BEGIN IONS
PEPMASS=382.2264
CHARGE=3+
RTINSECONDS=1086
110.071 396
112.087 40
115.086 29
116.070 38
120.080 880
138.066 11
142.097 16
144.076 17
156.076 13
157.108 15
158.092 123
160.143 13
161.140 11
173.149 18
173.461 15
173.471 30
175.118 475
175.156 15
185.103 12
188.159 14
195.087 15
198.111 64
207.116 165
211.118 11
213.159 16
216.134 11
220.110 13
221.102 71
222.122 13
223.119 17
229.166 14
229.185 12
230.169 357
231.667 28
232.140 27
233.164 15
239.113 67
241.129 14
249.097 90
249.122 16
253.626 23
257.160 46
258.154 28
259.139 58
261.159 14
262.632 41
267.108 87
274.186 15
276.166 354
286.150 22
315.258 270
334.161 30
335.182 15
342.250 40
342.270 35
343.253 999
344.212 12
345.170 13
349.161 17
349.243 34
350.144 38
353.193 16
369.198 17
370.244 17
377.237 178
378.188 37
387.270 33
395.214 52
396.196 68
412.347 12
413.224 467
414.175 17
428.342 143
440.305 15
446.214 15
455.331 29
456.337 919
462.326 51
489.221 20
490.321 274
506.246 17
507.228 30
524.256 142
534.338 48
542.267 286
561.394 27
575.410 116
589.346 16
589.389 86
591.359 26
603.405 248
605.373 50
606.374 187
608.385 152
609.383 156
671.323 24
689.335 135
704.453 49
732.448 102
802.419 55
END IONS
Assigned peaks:
175.12,y1 +R
276.17,y2 +T
413.22,y3 +H
207.12,y3(2+)
542.27,y4 +E
689.34,y5 +F
345.17,y5(2+)
802.42,y6 +L
343.25,b1 +(+229.16)-L
456.34,b2 +L
603.41,b3 +F
732.45,b4 +E
157.11,y1-H2O
158.09,y1-NH3
258.15,y2-H2O
259.14,y2-NH3
395.21,y3-H2O
396.20,y3-NH3
198.11,y3-H2O(2+)
524.26,y4-H2O
262.63,y4-H2O(2+)
671.32,y5-H2O
315.26,a1
428.34,a2
575.41,a3
704.45,a4
211.12,int. HT-CO
221.10,int. HT-H2O
233.16,int. LF-CO
239.11,int. HT
249.10,int. EH-H2O
261.16,int. LF
267.11,int. EH
414.18,int. FEH
110.07,imm H
112.09,imm R-NH3
120.08,imm F
230.17,intact tag
Proposed peptides:
* (+229.16)-LLFEHTR, probability 99%
Modified residues: a TMT 6/10/11-plex tag on the N-terminus
Molecular formula: C50[13C]4H86N13[15N]O13
Calculated monoisotopic mass: 1143.6603 Da
Precursor mass error: -2.6 ppm
Share of listed intensity explained: 77%
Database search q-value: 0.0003
From protein: Uncharacterized protein (CTHT_0003030, G0RZI0)
Observed mass: 1143.657 Da

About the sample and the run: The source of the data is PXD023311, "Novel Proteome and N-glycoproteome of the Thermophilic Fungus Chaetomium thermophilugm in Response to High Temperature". The sample is from Thermochaetoides thermophila. Conditions of this sample: strain: CGMCC 3.17990; material: mycelium; medium: CCM medium; time: 3 days growth; temperature: 30, 50 and 55 °C mixed in one TMT set; fraction: 17. Protease used: trypsin. Fragmentation: HCD; instrument: Q Exactive Plus.